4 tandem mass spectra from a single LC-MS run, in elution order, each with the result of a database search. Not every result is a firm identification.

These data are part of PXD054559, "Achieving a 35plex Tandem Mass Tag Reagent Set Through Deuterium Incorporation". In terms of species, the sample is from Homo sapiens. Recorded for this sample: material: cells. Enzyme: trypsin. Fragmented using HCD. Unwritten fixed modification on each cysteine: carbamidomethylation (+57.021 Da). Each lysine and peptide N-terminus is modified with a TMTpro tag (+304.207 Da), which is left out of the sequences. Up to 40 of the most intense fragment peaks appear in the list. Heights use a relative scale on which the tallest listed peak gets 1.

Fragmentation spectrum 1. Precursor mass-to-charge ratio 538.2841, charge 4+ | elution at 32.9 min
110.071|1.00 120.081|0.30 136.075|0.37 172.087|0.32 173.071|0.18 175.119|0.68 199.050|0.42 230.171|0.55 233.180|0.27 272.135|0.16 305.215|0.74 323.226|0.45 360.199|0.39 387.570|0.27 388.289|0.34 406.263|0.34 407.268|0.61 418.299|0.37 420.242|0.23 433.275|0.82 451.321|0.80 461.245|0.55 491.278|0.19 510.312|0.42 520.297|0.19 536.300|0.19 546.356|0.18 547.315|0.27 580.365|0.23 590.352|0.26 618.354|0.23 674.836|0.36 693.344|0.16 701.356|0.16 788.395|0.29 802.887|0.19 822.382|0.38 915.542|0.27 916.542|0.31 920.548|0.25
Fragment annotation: 175.119 (y1); 360.199 (y3); 461.245 (y4); 701.356 (y12(2+)); 433.275 (b1); 546.356 (b2); 674.836 (b9(2+)); 788.395 (b11(2+)); 272.135 (y2-NH3); 172.087 (y3-NH3(2+)); 305.215 (intact tag)
Interpretation: QISDGEREELNLTANR at M+1
Certainty: very high

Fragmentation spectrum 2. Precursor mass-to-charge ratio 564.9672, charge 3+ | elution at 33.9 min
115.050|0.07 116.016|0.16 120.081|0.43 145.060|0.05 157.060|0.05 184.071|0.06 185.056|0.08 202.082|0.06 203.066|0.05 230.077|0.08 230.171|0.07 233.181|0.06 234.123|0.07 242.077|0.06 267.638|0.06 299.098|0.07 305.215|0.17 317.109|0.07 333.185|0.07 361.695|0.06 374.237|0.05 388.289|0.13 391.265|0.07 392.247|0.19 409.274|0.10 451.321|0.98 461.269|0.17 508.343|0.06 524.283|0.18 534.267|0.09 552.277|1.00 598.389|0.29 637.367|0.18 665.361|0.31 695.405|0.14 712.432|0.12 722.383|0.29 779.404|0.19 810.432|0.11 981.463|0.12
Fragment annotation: 451.321 (y1); 598.389 (y2); 712.432 (y3); 392.247 (b1); 552.277 (b2); 665.361 (b3); 722.383 (b4); 779.404 (b5); 981.463 (b7); 695.405 (y3-NH3); 810.432 (y4-NH3); 534.267 (b2-H2O); 524.283 (a2); 637.367 (a3); 115.050 (int GG); 145.060 (int GS); 184.071 (int GGS-H2O); 185.056 (int SD-H2O); 202.082 (int GGS); 203.066 (int SD); 230.077 (int DN); 299.098 (int SDN-H2O); 317.109 (int SDN); 120.081 (imm. F); 305.215 (intact tag)
Interpretation: SCLGGSDNFK
Certainty: very high

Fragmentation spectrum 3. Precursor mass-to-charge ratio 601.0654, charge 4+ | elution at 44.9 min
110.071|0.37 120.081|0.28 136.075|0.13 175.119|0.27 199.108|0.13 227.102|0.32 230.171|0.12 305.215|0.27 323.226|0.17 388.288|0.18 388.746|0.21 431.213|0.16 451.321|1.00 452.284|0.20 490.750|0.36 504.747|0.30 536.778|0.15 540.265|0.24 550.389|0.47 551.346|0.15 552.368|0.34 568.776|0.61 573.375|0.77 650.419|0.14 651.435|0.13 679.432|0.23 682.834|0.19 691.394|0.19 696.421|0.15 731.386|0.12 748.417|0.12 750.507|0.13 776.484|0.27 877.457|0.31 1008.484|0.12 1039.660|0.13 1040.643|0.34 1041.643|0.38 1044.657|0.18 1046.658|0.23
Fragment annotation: 451.321 (y1); 550.389 (y2); 679.432 (y3); 776.484 (y4); 388.746 (y4(2+)); 431.213 (b6(2+)); 1008.484 (b7); 504.747 (b7(2+)); 540.265 (b8(2+)); 568.776 (b9(2+)); 682.834 (b11(2+)); 199.108 (int PE-CO); 227.102 (int PE); 110.071 (imm. H); 120.081 (imm. F); 305.215 (intact tag)
Interpretation: M(ox)HGGTGFAGIDSSSPEVK
Certainty: very high

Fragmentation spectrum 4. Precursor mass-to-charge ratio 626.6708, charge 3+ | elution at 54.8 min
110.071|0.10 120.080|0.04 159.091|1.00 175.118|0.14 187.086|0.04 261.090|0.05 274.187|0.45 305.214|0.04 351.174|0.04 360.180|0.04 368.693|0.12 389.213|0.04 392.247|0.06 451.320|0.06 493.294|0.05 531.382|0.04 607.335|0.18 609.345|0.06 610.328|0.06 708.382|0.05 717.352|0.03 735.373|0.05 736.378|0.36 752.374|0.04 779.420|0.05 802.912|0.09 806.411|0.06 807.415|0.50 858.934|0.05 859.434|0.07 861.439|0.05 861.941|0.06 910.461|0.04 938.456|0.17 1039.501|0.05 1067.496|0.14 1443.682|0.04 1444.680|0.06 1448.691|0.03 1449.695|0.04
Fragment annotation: 175.118 (y1); 274.187 (y2); 389.213 (y3); 717.352 (y6); 531.382 (b2); 802.912 (b12(2+)); 1443.682 (y13-NH3); 110.071 (imm. H); 305.214 (intact tag); 1444.680 (y13-NH3 M+1)
Interpretation: LLHVAVSDVNDDVR with a sodium ion in place of a proton (+21.982 Da); the site is not settled
Certainty: low